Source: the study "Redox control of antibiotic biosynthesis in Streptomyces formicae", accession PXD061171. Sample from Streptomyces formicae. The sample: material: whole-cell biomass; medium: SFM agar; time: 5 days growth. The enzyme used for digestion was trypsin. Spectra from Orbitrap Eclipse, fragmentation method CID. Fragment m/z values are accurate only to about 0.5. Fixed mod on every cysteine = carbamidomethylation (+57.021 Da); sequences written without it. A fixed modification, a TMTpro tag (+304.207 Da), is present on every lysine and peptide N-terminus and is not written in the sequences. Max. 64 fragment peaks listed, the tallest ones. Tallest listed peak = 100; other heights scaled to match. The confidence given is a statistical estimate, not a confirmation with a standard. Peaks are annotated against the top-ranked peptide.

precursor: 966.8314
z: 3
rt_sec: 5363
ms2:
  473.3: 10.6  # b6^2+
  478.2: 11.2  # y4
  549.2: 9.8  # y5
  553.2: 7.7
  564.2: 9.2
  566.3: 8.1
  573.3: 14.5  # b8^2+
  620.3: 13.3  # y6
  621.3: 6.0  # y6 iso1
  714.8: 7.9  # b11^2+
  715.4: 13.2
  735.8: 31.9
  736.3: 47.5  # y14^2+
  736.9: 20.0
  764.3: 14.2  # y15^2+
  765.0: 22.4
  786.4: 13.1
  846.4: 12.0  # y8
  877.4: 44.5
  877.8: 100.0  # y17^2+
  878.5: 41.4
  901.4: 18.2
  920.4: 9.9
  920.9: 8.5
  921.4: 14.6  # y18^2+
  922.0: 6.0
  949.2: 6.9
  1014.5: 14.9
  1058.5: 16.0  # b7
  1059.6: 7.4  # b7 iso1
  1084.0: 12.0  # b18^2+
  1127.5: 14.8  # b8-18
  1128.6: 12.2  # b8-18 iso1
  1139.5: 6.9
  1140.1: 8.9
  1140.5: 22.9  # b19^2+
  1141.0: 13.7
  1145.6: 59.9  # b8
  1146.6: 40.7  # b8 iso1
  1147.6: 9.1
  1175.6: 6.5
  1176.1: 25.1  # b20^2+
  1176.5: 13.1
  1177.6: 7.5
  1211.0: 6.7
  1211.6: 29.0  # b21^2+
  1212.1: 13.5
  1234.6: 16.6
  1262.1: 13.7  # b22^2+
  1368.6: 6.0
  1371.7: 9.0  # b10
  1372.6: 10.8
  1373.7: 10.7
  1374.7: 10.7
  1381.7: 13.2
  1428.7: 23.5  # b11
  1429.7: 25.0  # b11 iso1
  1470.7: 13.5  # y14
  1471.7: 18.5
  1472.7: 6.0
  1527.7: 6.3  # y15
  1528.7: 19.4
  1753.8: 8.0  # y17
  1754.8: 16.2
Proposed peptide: HVTSTDLSPEGPPGPFELLAATSDR
Posterior probability: 0.99
Mass error: -0.3 ppm | Intensity explained: 55% | Bonds covered: 11 of 24 | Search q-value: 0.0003 | Order taken from the database: H1-D6, P9-E10, P12-E17, S23-R25